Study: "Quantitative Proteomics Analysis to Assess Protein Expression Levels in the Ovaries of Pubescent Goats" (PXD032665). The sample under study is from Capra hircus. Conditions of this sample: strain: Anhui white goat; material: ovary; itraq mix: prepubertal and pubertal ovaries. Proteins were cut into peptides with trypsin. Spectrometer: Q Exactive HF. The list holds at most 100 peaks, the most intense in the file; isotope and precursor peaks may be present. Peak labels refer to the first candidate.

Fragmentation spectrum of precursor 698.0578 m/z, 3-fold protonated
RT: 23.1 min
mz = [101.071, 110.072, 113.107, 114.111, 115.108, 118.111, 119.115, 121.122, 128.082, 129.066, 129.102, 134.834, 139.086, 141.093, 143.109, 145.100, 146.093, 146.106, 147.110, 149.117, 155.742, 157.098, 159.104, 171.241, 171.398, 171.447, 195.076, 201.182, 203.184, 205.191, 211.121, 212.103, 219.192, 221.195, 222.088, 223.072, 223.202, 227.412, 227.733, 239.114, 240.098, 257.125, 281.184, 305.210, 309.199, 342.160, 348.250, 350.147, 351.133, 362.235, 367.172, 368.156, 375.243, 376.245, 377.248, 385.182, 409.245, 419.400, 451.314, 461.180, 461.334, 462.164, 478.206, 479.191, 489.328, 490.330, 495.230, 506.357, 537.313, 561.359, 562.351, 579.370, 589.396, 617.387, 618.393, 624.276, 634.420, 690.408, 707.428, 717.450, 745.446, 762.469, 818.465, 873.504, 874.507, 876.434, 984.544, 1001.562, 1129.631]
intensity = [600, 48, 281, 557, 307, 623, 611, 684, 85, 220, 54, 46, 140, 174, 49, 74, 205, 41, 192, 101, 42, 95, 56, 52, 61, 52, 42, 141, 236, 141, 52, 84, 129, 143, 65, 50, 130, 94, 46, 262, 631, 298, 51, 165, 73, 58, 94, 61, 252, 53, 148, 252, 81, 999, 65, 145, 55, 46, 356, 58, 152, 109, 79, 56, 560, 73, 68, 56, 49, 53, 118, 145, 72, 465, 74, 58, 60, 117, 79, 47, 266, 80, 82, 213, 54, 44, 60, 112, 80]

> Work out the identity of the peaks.
ion	m/z
y_1 +K[iTRAQ8plex]	451.314
y_2 +Q	579.370
y_3 +Q	707.428
b_1 +[iTRAQ8plex]-A	376.245
b_2 +L	489.328
b_3 +Q	617.387
b_4 +Q	745.446
b_5 +Q	873.504
b_6 +Q	1001.562
b_7 +Q	1129.631
y_2-H2O	561.359
y_2-NH3	562.351
y_3-NH3	690.408
y_4-NH3	818.465
b_6-NH3	984.544
a_1	348.250
a_2	461.334
a_3	589.396
a_4	717.450
int. QQQ	385.182
Q immonium	101.071
cleaved tag	305.210
reporter	113.107
reporter	114.111
reporter	115.108
reporter	118.111
reporter	119.115
reporter	121.122
b_1 M+1	377.248
b_2 M+1	490.330
b_3 M+1	618.393
b_5 M+1	874.507

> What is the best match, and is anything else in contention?
[iTRAQ8plex]-ALQQQQQQQQQK[iTRAQ8plex]
Confidence: 99%

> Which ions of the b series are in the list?
b1, b2, b3, b4, b5, b6 and b7.